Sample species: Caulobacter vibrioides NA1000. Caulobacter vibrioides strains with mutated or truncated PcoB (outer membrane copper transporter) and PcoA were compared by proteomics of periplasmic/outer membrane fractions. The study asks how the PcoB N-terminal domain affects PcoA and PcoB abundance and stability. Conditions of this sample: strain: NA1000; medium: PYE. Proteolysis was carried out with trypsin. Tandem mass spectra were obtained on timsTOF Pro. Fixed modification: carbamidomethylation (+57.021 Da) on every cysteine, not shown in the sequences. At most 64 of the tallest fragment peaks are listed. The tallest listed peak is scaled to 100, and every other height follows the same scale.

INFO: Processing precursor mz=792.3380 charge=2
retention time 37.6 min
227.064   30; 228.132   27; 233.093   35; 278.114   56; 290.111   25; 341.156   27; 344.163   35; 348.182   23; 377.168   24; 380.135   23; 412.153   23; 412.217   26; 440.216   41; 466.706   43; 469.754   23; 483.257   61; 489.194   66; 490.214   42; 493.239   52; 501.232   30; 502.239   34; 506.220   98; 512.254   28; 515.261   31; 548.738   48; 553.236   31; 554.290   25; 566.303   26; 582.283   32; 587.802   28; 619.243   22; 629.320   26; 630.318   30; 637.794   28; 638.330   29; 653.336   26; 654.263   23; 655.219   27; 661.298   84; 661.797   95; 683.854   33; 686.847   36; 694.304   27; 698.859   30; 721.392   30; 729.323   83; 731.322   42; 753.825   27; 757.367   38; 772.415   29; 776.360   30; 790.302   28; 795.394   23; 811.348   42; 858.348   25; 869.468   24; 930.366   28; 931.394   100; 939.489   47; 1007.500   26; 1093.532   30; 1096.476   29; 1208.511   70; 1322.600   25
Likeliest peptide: APDAGVAM[Oxidation]AMYNLDE
ID confidence: moderate, 80%
Alternatives: -
Matched peaks:
227.064   30 = none; 228.132   27 = none; 233.093   35 = none; 278.114   56 = none; 290.111   25 = none; 341.156   27 = none; 344.163   35 = none; 348.182   23 = none; 377.168   24 = none; 380.135   23 = none; 412.153   23 = none; 412.217   26 = none; 440.216   41 = none; 466.706   43 = none; 469.754   23 = none; 483.257   61 = none; 489.194   66 = none; 490.214   42 = y4; 493.239   52 = b6-H2O; 501.232   30 = none; 502.239   34 = none; 506.220   98 = none; 512.254   28 = none; 515.261   31 = none; 548.738   48 = none; 553.236   31 = none; 554.290   25 = a7; 566.303   26 = none; 582.283   32 = b7; 587.802   28 = none; 619.243   22 = none; 629.320   26 = none; 630.318   30 = none; 637.794   28 = none; 638.330   29 = none; 653.336   26 = none; 654.263   23 = none; 655.219   27 = none; 661.298   84 = none; 661.797   95 = none; 683.854   33 = none; 686.847   36 = none; 694.304   27 = none; 698.859   30 = none; 721.392   30 = none; 729.323   83 = b8; 731.322   42 = none; 753.825   27 = none; 757.367   38 = none; 772.415   29 = none; 776.360   30 = none; 790.302   28 = none; 795.394   23 = none; 811.348   42 = none; 858.348   25 = none; 869.468   24 = none; 930.366   28 = none; 931.394   100 = b10; 939.489   47 = none; 1007.500   26 = none; 1093.532   30 = none; 1096.476   29 = none; 1208.511   70 = b12; 1322.600   25 = none